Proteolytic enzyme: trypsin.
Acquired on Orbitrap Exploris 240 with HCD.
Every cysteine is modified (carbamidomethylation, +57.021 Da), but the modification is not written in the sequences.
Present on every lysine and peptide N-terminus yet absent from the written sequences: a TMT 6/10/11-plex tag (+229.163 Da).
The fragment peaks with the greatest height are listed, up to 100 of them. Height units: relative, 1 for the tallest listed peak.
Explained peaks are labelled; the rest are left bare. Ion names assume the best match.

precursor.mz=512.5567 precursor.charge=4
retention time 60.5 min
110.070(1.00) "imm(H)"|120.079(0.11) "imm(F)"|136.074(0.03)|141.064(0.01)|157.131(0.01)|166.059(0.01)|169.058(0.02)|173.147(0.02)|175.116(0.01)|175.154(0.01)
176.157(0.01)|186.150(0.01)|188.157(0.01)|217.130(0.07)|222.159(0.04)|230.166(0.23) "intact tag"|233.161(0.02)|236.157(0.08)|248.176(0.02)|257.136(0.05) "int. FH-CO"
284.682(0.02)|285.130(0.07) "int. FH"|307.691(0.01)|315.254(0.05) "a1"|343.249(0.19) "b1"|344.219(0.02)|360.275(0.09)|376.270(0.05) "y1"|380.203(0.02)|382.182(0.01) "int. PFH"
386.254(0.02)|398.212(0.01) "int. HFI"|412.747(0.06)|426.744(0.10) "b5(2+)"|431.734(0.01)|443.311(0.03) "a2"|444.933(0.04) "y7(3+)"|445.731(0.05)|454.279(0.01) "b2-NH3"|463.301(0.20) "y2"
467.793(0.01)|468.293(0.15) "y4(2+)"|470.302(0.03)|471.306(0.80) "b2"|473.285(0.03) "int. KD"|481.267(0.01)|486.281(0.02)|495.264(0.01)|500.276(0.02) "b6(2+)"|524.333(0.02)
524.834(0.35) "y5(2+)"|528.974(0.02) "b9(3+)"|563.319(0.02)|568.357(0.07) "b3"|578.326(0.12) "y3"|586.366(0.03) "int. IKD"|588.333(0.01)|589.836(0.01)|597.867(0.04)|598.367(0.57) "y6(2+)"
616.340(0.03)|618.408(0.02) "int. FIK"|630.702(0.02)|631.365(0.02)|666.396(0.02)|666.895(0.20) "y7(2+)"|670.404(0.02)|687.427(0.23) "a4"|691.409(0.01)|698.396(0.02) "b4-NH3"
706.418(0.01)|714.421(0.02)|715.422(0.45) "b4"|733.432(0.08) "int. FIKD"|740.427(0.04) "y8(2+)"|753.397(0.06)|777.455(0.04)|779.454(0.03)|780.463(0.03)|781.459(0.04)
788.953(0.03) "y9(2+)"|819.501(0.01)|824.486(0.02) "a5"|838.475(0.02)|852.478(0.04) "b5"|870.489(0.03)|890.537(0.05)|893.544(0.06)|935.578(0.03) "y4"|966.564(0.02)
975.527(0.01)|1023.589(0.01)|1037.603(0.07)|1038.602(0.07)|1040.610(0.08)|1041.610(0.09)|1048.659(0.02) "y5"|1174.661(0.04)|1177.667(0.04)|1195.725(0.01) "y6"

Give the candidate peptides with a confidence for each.
IQPFHFIKDSK
Probability: 0.99

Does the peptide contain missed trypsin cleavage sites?
The peptide has 1, after K8.

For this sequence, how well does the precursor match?
We calculate m/z 512.5631, so the error is -12.6 ppm.

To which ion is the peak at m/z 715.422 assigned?
The ion b4 gives the peak at m/z 715.422; it corresponds to the first 4 residues (IQPF), charge 1+.

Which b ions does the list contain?
b1, b2, b3, b4, b5, b6 and b9.